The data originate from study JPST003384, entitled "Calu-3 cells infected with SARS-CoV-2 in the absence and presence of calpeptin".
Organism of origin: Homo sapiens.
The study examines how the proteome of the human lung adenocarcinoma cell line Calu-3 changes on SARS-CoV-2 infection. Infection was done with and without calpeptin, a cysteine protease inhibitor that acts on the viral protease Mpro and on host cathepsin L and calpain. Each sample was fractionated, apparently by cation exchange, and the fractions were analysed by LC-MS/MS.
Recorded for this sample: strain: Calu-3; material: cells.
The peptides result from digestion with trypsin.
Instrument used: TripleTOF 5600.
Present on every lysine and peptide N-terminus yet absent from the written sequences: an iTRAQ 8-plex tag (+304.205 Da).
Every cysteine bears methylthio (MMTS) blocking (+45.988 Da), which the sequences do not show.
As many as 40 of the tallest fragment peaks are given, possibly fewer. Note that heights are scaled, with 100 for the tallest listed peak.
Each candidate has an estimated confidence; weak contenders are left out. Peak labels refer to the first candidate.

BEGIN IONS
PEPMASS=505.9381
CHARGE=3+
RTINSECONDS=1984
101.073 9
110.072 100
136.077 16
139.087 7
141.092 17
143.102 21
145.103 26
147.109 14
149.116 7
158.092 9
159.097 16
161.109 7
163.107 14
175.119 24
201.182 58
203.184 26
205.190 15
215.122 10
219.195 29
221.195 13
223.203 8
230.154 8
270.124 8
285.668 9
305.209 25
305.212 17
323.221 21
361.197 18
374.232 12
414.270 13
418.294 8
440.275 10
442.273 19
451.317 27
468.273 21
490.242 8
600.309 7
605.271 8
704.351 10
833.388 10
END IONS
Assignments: imm. Q (101.073); imm. H (110.072); y1-NH3 (158.092); y1 (175.119); b2++ (285.668); cleaved tag (305.212); y2 (361.197); a1 (414.270); b1 (442.273); y3 (490.242); y4 (605.271); y6 (833.388)
First choice: HQLEVDEWR
Certainty: strong, 90%
Chemical formula: C60[13C]7H102N19[15N]O20 | Precursor error: +9.2 ppm | Bond coverage: 7 of 8 | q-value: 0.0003 | From protein: RUS family member 1 (RUSF1, Q96GQ5) | Protein positions: 448-456 | Protein's organism: Homo sapiens | Measured neutral mass: 1514.792 Da | Residues the ladder does not order: E4-V5